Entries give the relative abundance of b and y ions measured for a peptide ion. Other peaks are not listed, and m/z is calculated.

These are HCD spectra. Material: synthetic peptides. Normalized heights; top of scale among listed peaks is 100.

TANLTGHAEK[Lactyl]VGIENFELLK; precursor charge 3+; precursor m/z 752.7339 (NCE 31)
147.113 55 y1
173.092 95 b2
260.197 29 y2
287.135 52 b3
373.281 15 y3
400.219 9 b4
446.742 2 y7^2
502.324 13 y4
503.284 2 y8^2
548.275 51 b10^2
558.288 2 b6
581.329 10 y10^2
597.809 2 b11^2
626.320 12 b12^2
649.392 11 y5
681.387 7 y11^2
695.347 22 b7
745.909 26 y12^2
747.383 14 b14^2
763.435 24 y6
766.384 8 b8
781.427 76 y13^2
804.405 3 b15^2
849.957 9 y14^2
878.467 8 y15^2
892.477 65 y7
895.427 41 b9
928.991 18 y16^2
942.460 17 b17^2
985.533 16 y17^2
1005.562 19 y8
1042.555 20 y18^2
1055.544 1 b19^2
1062.583 100 y9
1078.073 8 y19^2
1095.543 40 b10
1161.651 22 y10
1194.611 18 b11
1251.633 9 b12
1361.767 3 y11
1490.810 1 y12
1493.759 1 b14
1607.802 1 b15
1698.906 2 y14
1755.928 2 y15
1856.975 1 y16

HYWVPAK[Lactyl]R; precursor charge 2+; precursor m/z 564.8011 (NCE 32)
175.119 25 y1
301.130 74 b2
375.235 5 y2
414.740 1 y6^2
446.272 1 y3
477.745 3 b7^2
487.209 11 b3
543.325 43 y4
586.277 10 b4
642.393 25 y5
683.330 1 b5
754.367 1 b6
828.473 100 y6
954.483 1 b7
991.536 36 y7

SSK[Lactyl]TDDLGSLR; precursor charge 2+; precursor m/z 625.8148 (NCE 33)
175.071 4 b2
175.119 13 y1
288.203 4 y2
375.187 11 b3
375.235 4 y3
432.257 23 y4
476.235 2 b4
538.783 7 y9^2
545.341 28 y5
660.367 21 y6
775.394 44 y7
876.442 100 y8
1076.558 16 y9

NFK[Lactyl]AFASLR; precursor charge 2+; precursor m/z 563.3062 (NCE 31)
175.119 32 y1
262.119 9 b2
288.203 5 y2
375.235 16 y3
376.192 2 b6^2
432.751 7 y7^2
446.272 18 y4
462.235 33 b3
476.250 1 b8^2
506.285 4 y8^2
533.272 4 b4
593.341 44 y5
664.378 100 y6
680.340 1 b5
751.377 1 b6
838.409 1 b7
864.494 64 y7
1011.562 1 y8

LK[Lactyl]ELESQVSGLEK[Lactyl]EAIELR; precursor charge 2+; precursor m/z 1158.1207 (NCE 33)
175.119 15 y1
288.203 21 y2
314.207 43 b2
417.246 19 y3
443.250 56 b3
530.330 8 y4
556.334 12 b4
572.298 6 b10^2
601.367 18 y5
685.377 5 b5
730.409 10 y6
900.467 5 b7
930.525 16 y7
999.536 3 b8
1059.568 21 y8
1172.652 7 y9
1229.674 35 y10
1316.706 100 y11
1415.774 40 y12
1543.833 18 y13
1585.832 3 b13
1630.865 38 y14
1759.907 18 y15
1872.991 9 y16

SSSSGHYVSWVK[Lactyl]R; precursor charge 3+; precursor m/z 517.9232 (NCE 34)
175.071 33 b2
175.119 27 y1
237.655 2 y3^2
330.695 3 y4^2
375.235 29 y2
474.303 47 y3
543.216 5 b6
573.806 18 y8^2
602.317 8 y9^2
645.833 11 y10^2
660.383 32 y4
689.349 36 y11^2
706.279 8 b7
732.865 14 y12^2
747.415 100 y5
805.348 7 b8
846.483 67 y6
892.380 4 b9
1009.547 81 y7
1146.605 3 y8
1203.627 3 y9

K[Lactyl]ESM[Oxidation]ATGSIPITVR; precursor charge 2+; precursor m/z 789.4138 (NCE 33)
175.119 21 y1
274.187 6 y2
330.166 40 b2
375.235 16 y3
393.248 3 y7^2
417.198 25 b3
488.319 4 y4
564.233 4 b4
585.372 100 y5
635.271 4 b5
698.456 13 y6
736.318 2 b6
785.488 14 y7
842.509 66 y8
943.557 71 y9
1014.594 62 y10
1161.630 9 y11
1248.662 30 y12
1377.704 7 y13

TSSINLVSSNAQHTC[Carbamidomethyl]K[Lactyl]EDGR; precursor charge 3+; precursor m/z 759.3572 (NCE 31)
174.087 4 y3^2
175.119 60 y1
189.087 43 b2
232.140 100 y2
276.119 41 b3
347.167 13 y3
389.203 10 b4
476.210 15 y4
503.246 11 b5
601.765 2 y9^2
670.334 6 b13^2
737.821 8 y12^2
965.452 10 b17^2
1000.976 2 y17^2
1022.966 50 b18^2
1051.476 10 b19^2